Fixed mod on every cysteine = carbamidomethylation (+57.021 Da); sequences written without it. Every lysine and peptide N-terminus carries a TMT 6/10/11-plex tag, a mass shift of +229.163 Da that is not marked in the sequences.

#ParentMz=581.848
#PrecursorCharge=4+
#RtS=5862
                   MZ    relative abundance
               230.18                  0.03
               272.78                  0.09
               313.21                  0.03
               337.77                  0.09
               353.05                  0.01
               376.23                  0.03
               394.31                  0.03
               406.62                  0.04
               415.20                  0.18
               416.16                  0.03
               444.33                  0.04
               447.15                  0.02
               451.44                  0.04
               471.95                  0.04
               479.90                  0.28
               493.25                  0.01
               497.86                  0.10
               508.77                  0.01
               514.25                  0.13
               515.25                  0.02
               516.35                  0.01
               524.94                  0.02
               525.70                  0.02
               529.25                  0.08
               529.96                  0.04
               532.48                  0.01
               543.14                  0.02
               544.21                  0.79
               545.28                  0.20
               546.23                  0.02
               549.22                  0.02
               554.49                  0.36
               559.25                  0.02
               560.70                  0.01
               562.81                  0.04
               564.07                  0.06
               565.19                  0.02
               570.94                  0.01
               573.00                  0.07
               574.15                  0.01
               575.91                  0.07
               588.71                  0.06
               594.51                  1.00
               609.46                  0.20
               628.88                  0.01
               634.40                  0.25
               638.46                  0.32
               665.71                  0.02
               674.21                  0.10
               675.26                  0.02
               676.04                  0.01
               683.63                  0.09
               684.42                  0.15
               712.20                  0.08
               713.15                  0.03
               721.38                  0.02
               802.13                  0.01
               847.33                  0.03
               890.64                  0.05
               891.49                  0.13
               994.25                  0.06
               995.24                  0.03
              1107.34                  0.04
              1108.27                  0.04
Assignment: EIIFDFLCVGKPAK
Match confidence: firm, 99%
Calculated mass: 2323.3582 Da
Matched intensity: 45%
Cleavages seen: 9 of 13
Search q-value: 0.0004
Species: Mus musculus
Neutral mass: 2323.363 Da
Order not fixed by the main ion series: E1-D5
Peak identities:
544.21	y3
554.49	b7²⁺
479.90	y5²⁺
634.40	b8²⁺
609.46	y7²⁺
545.28	y3 iso1
891.49	b11²⁺
497.86	b6²⁺
683.63	b9²⁺
272.78	y3²⁺
712.20	b10²⁺
451.44	y4²⁺
376.23	y1
847.33	b5
447.15	y2

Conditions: In terms of species, the sample is from Mus musculus. The peptides come from proteins digested with trypsin. Method used for fragmentation: CID. Fragments were measured at unit resolution, so match them within 0.5 m/z.